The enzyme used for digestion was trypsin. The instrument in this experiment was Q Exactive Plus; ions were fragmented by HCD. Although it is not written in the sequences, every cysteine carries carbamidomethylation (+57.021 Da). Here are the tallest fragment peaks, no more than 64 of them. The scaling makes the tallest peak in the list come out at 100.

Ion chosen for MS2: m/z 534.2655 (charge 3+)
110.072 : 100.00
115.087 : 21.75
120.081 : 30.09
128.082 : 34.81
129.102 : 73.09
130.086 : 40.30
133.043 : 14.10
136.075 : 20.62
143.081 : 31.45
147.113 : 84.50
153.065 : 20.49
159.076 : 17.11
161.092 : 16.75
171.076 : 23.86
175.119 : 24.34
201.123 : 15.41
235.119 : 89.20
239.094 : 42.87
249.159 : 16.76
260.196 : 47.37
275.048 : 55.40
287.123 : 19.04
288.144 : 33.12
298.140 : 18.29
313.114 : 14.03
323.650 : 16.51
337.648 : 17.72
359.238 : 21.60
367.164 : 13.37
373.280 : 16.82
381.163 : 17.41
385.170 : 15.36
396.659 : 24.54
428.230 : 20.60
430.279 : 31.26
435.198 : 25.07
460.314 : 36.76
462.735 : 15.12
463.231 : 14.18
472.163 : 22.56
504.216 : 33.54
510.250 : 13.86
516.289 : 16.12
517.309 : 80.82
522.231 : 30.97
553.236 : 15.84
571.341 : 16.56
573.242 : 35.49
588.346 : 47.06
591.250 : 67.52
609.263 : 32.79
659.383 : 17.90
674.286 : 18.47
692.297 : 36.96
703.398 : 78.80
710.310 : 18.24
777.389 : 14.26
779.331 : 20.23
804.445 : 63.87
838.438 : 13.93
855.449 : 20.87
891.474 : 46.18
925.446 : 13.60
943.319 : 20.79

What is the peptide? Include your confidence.
HPAESSTSTNESILK
Match confidence: confident
Lower-ranked matches: none

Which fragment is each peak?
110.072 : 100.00 imm. H
115.087 : 21.75 ?
120.081 : 30.09 ?
128.082 : 34.81 ?
129.102 : 73.09 y1-H2O
130.086 : 40.30 y1-NH3
133.043 : 14.10 ?
136.075 : 20.62 ?
143.081 : 31.45 ?
147.113 : 84.50 y1
153.065 : 20.49 ?
159.076 : 17.11 ?
161.092 : 16.75 ?
171.076 : 23.86 ?
175.119 : 24.34 ?
201.123 : 15.41 internal-SI
235.119 : 89.20 b2
239.094 : 42.87 ?
249.159 : 16.76 ?
260.196 : 47.37 y2
275.048 : 55.40 ?
287.123 : 19.04 ?
288.144 : 33.12 b3-H2O
298.140 : 18.29 internal-PAE
313.114 : 14.03 ?
323.650 : 16.51 ?
337.648 : 17.72 ?
359.238 : 21.60 ?
367.164 : 13.37 ?
373.280 : 16.82 y3
381.163 : 17.41 ?
385.170 : 15.36 internal-PAES
396.659 : 24.54 ?
428.230 : 20.60 ?
430.279 : 31.26 ?
435.198 : 25.07 b4
460.314 : 36.76 y4
462.735 : 15.12 ?
463.231 : 14.18 ?
472.163 : 22.56 ?
504.216 : 33.54 b5-H2O
510.250 : 13.86 ?
516.289 : 16.12 ?
517.309 : 80.82 ?
522.231 : 30.97 b5
553.236 : 15.84 ?
571.341 : 16.56 y5-H2O
573.242 : 35.49 ?
588.346 : 47.06 ?
591.250 : 67.52 b6-H2O
609.263 : 32.79 b6
659.383 : 17.90 ?
674.286 : 18.47 ?
692.297 : 36.96 b7-H2O
703.398 : 78.80 y6
710.310 : 18.24 b7
777.389 : 14.26 ?
779.331 : 20.23 b8-H2O
804.445 : 63.87 y7
838.438 : 13.93 ?
855.449 : 20.87 ?
891.474 : 46.18 y8
925.446 : 13.60 ?
943.319 : 20.79 ?

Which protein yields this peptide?
Pyruvate kinase (Mp_7g03280, A0AAF6BVP1), residues 525 to 539.

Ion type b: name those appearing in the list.
b2, b4, b5, b6 and b7.

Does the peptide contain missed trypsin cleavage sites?
No missed sites.